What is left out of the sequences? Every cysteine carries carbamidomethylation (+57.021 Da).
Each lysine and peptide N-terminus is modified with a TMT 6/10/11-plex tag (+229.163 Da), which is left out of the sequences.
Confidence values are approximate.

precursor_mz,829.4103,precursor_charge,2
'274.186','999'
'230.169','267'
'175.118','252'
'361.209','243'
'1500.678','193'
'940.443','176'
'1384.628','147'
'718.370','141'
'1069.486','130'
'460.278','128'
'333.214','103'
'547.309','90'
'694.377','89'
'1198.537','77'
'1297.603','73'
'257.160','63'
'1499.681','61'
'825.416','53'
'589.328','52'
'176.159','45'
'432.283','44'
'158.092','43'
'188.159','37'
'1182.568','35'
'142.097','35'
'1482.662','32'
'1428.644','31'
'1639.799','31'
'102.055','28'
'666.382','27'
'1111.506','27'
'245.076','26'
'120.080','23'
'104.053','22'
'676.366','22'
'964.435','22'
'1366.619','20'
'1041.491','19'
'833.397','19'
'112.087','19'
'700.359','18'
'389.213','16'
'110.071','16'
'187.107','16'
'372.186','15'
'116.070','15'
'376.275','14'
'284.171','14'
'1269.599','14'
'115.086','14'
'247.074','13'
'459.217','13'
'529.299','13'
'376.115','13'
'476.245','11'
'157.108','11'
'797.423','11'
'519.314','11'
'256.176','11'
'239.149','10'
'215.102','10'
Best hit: MVSFMDELSDVR
Est. probability: 99%
Modifications: only the fixed ones; Calculated monoisotopic mass: 1656.8054 Da; Cleavages seen: 11 of 11; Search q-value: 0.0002; Precursor neutral mass: 1656.806 Da
Assigned peaks: 102.055 = imm E, 104.053 = imm M, 112.087 = imm R-NH3, 120.080 = imm F, 157.108 = y1-H2O, 158.092 = y1-NH3, 175.118 = y1, 187.107 = internal-VS, 215.102 = internal-DV, 230.169 = tag ion, 245.076 = internal-DE, 247.074 = internal-MD, 256.176 = y2-H2O, 257.160 = y2-NH3, 274.186 = y2, 333.214 = a1, 361.209 = b1, 372.186 = y3-NH3, 376.115 = internal-MDE, 389.213 = y3, 432.283 = a2, 459.217 = y4-NH3, 460.278 = b2, 476.245 = y4, 519.314 = a3, 529.299 = b3-H2O, 547.309 = b3, 589.328 = y5, 666.382 = a4, 676.366 = b4-H2O, 694.377 = b4, 700.359 = y6-H2O, 718.370 = y6, 797.423 = a5, 825.416 = b5, 833.397 = y7, 940.443 = b6, 964.435 = y8, 1041.491 = a7, 1069.486 = b7, 1111.506 = y9, 1182.568 = b8, 1198.537 = y10, 1269.599 = b9, 1297.603 = y11, 1366.619 = b10-H2O, 1384.628 = b10

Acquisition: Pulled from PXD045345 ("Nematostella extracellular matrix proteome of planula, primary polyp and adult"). Sample source (organism): Nematostella vectensis. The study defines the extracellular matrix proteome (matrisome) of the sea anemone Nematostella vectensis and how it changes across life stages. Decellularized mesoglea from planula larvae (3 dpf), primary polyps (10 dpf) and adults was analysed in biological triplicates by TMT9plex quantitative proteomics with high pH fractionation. Conditions of this sample: material: decellularized mesoglea (extracellular matrix). For digestion, trypsin was used. MS/MS acquired on Q Exactive.